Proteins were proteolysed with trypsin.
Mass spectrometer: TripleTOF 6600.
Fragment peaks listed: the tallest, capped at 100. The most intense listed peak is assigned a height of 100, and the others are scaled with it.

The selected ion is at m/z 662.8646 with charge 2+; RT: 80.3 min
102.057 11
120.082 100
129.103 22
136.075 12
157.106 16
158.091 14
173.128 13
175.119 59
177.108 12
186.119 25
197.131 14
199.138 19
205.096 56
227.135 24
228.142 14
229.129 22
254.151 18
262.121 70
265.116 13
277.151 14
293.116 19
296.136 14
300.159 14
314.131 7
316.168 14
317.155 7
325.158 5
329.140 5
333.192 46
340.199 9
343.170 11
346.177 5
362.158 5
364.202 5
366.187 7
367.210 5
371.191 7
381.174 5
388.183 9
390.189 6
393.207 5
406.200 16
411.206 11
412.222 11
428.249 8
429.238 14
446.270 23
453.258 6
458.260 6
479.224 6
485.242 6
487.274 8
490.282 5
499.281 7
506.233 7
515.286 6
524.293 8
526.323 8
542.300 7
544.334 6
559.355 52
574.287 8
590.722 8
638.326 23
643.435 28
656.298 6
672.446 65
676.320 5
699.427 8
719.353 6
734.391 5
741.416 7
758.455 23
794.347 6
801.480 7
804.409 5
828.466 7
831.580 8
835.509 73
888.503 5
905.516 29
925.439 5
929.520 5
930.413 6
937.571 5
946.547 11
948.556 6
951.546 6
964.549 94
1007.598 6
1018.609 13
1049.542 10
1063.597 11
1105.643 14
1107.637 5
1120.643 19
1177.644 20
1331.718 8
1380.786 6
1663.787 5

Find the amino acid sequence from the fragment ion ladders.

In neutral form, the 2+ precursor at m/z 662.8646 has a mass of 1323.715 Da.

With water plus a proton (19.018) as the starting point, the y ladder from the C-terminus reads:
y1 175.119: +156.101 = R
y3 333.192: +158.073 = perhaps A + S, or G + T (order unknown)
y4 446.270: +113.078 = L/I
y5 559.355: +113.085 = L/I
y6 672.446: +113.091 = L/I
y7 835.509: +163.063 = Y
y8 964.549: +129.040 = E
y(n) 1120.643: +156.094 = perhaps R, or G + V (order unknown)
Intact peptide (MH+) less the final y ion: 204.08 = perhaps F + G (order unknown)

Reading the b ions from the N-terminus, with a proton (1.007) as the start:
b2 205.096: +204.089 = perhaps F + G (order unknown)
b3 262.121: +57.025 = G

From b 262.121, y 964.549 and the neutral mass: 99.06 = V

Combined: (204.089 Da)GVEYLLL(158.073 Da)R. These steps give only the mass of each gap. L is written for L/I.

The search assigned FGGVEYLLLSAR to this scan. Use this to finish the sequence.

The gap of 204.089 is FG, calculated 204.090.
The gap of 158.073 is SA, calculated 158.069.
Its calculated mass is 1323.719 Da, and the precursor gives 1323.715.

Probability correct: 99%
Matched peaks: 102.06 = Imm-E, 120.08 = Imm-F, 136.08 = Imm-Y, 158.09 = y(1)-NH3+, 175.12 = y(1)+, 205.10 = b(2)+, 229.13 = y(2)-NH3+, 262.12 = b(3)+, 333.19 = y(3)+, 406.20 = int(EYL), 429.24 = y(4)-NH3+, 446.27 = y(4)+, 559.36 = y(5)+, 672.45 = y(6)+, 835.51 = y(7)+, 946.55 = y(8)-H2O+, 964.55 = y(8)+, 1063.60 = y(9)+, 1120.64 = y(10)+, 1177.64 = y(11)+